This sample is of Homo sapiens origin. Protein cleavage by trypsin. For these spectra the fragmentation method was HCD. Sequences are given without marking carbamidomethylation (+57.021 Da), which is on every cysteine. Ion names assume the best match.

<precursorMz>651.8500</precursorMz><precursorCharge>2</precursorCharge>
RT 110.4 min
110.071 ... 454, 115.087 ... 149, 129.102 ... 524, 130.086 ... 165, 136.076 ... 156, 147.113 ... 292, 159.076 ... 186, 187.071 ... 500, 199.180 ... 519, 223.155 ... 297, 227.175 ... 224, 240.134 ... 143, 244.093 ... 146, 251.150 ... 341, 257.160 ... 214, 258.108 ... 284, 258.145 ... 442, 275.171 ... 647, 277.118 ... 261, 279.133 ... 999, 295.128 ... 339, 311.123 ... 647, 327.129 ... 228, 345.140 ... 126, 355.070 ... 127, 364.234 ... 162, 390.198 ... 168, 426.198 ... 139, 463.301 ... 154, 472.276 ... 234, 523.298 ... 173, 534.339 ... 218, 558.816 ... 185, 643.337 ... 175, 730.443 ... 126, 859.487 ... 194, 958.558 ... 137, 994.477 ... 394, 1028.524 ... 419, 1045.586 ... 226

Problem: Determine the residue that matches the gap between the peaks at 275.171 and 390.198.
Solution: Measured gap 115.027 versus residue mass 115.027: a match to aspartate (D).

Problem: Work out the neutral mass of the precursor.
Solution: Neutral mass: 1301.685 Da; formula: (m/z − 1.00728) × 2.

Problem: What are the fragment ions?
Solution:
* 129.102 = y1-H2O
* 130.086 = y1-NH3
* 147.113 = y1
* 159.076 = a2
* 187.071 = b2
* 244.093 = internal-DQ
* 257.160 = y2-H2O
* 258.108 = b3
* 258.145 = y2-NH3
* 275.171 = y2
* 327.129 = b4-H2O
* 345.140 = b4
* 390.198 = y3
* 426.198 = b5-H2O
* 523.298 = y9++
* 558.816 = y10++
* 643.337 = precursor-NH3++
* 730.443 = y6
* 859.487 = y7
* 958.558 = y8
* 1028.524 = b10
* 1045.586 = y9

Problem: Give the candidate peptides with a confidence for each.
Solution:
1) DAASVEKVLDQK, probability 99%

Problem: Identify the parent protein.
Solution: Heterogeneous nuclear ribonucleoprotein A/B (HNRNPAB, Q99729), residues 119 to 130.

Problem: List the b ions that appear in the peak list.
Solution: b2, b3, b4 and b10.

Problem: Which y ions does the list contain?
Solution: y1, y2, y3, y6, y7, y8, y9 and y10.